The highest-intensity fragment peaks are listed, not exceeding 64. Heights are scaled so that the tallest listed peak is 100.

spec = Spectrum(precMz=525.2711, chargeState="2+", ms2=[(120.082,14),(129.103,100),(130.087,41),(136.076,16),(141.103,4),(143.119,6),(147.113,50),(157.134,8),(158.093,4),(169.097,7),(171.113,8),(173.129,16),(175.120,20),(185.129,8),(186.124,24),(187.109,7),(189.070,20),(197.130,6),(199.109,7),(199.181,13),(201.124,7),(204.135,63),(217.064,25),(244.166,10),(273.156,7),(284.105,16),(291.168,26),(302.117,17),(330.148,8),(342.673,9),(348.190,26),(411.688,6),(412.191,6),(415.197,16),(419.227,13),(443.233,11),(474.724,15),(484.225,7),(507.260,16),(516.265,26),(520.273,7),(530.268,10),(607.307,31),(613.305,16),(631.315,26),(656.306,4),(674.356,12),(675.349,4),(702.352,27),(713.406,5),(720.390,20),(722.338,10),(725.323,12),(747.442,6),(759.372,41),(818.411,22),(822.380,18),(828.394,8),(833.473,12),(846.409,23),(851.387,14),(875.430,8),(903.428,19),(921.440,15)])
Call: M(ox)S(-h2o)ILSTAGSGK - 90%
Modified residues: oxidation on M1 and dehydration on S2 | Monoisotopic mass: 1048.5223 Da | Precursor error: +5.1 ppm | Intensity explained: 70% | Bond coverage: 9 of 10 | Measured neutral mass: 1048.528 Da | Order not shown by the fragments: M1-S2
Annotation:
129.103  y1-H2O+
204.135  y2+
147.113  y1+
130.087  y1-NH3+
759.372  b8+
607.307  y7+
702.352  b7+
631.315  b6+
348.190  y4+
516.265  precursor-H2O++
291.168  y3+
217.064  b2+
186.124  y2-H2O+
846.409  b9+
818.411  a9+
720.390  y8+
189.070  a2+
903.428  b10+
613.305  b6-H2O+
173.129  int(LS-CO)
419.227  y5+
674.356  a7+
833.473  y9+
443.233  b4+
530.268  b5+
828.394  b9-H2O+
875.430  a10+
330.148  b3+
273.156  y3-H2O+
201.124  int(LS)
520.273  y6+
187.109  y2-NH3+

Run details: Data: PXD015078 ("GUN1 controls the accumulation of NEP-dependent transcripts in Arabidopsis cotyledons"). The material is from Arabidopsis thaliana. Conditions of this sample: strain: Col-0; genotype: wild type; material: seedlings (cotyledons); treatment: none (no lincomycin); time: 6 days after sowing; extract: soluble protein fraction. Proteolytic enzyme: trypsin. The measurements were made on Q Exactive.